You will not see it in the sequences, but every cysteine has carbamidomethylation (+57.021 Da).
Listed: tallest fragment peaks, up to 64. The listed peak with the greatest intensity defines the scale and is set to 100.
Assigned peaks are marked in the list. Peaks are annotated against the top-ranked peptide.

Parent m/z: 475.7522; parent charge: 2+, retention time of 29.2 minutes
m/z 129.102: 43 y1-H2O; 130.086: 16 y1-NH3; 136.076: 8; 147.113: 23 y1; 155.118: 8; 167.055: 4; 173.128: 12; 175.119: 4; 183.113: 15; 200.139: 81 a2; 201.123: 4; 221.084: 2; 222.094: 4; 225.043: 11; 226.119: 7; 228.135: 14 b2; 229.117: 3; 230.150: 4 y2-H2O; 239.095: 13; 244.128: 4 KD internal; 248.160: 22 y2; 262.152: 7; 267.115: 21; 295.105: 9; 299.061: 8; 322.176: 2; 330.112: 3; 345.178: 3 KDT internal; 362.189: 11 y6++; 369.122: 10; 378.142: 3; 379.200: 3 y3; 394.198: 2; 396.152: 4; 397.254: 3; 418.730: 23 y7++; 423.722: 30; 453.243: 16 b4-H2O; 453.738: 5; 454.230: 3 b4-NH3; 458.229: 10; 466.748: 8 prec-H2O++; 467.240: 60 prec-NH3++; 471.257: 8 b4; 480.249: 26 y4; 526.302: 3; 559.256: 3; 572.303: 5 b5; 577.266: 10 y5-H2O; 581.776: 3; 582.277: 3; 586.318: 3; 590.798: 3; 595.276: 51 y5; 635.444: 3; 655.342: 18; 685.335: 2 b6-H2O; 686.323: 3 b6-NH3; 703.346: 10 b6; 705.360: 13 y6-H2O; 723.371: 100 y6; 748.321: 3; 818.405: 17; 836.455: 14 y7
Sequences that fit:
1. NLKDTMTK, probability 99%
Mods: none | Calculated monoisotopic mass: 949.4903 Da | Precursor mass error: -0.4 ppm | Share of listed intensity explained: 68% | Organism: Homo sapiens | Measured neutral mass: 949.490 Da | Order not shown by the fragments: none

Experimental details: Species sampled: Homo sapiens. The peptide ions were fragmented by HCD.